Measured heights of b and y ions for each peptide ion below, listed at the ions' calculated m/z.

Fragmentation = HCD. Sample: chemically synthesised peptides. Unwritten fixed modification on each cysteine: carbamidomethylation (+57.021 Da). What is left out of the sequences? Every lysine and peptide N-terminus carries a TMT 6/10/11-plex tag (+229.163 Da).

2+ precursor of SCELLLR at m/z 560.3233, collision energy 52
175.119	98	y1
288.203	11	y2
317.202	26	b1
401.287	6	y3
477.233	51	b2
514.371	9	y4
606.275	100	b3
643.414	2	y5
719.360	16	b4
803.444	2	y6
832.444	2	b5

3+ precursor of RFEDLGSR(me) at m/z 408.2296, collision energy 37
189.135	43	y1
193.639	24	b1++
267.173	3	b2++
276.167	13	y2
331.695	28	b3++
333.188	100	y3
386.271	3	b1
389.208	91	b4++
445.750	4	b5++
446.272	70	y4
474.261	14	b6++
517.777	4	b7++
561.299	29	y5
662.382	1	b3
690.342	6	y6
777.409	2	b4
837.410	7	y7

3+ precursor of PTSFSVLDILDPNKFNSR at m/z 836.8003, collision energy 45
175.119	38	y1
262.151	9	y2
327.223	3	b1
376.194	10	y3
428.271	27	b2
440.764	4	y5++
497.785	5	y6++
515.303	56	b3
523.262	12	y4
546.312	82	y7++
662.371	47	b4
716.909	4	y10++
749.403	89	b5
848.472	40	b6
880.520	6	y5
961.556	13	b7
994.563	6	y6
1076.583	63	b8
1091.616	100	y7
1189.667	7	b9
1206.643	4	y8